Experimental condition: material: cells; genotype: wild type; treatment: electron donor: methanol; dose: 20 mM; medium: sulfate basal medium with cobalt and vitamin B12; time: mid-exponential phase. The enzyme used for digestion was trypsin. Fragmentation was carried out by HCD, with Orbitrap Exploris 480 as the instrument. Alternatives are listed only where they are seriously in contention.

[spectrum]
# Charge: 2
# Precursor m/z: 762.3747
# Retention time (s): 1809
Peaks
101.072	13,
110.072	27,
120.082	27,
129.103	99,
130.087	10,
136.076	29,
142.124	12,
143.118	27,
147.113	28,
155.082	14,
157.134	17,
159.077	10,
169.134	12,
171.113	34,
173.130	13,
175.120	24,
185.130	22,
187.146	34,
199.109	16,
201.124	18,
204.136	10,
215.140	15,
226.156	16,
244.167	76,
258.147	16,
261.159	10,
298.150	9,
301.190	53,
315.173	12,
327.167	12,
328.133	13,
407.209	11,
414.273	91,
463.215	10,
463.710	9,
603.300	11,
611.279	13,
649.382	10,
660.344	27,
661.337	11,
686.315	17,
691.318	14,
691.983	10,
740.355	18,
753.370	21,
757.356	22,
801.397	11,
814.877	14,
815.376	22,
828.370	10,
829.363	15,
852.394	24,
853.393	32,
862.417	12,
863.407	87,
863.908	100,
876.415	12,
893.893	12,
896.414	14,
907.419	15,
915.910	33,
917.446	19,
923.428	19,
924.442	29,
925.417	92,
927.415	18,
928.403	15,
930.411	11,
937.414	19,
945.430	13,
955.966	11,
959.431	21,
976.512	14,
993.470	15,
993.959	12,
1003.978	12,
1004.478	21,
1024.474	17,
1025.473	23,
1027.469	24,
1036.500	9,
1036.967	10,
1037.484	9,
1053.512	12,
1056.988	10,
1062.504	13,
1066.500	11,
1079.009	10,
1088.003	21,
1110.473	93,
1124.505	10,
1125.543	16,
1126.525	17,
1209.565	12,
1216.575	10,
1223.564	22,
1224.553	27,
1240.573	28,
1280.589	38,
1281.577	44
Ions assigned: [(147.113, "y1"), (244.167, "y2"), (301.190, "y3"), (414.273, "y4"), (660.344, "y6"), (876.415, "y8"), (1062.504, "y9"), (1209.565, "y10"), (159.077, "b2"), (315.173, "b3"), (1110.473, "b9"), (1223.564, "b10"), (1280.589, "b11"), (129.103, "y1-H2O"), (130.087, "y1-NH3"), (226.156, "y2-H2O"), (757.356, "y7-H2O"), (298.150, "b3-NH3"), (753.370, "prec-H2O++"), (120.082, "Imm-F")]
Assignment: TGRFWTDMDLGPK
Match confidence: 0.99
Close rivals: nothing close
Modified residues: none | Molecular formula: C68H102N18O20S | Precursor error: +7.2 ppm | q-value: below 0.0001 | Neutral mass: 1522.735 Da
Likely also present: FGPPPPPDGFGPPPPDDFGSHR [z=3] - y1 175.120, y5 603.300, b9 862.417, y8 930.411, y9 1027.469, b11 1066.500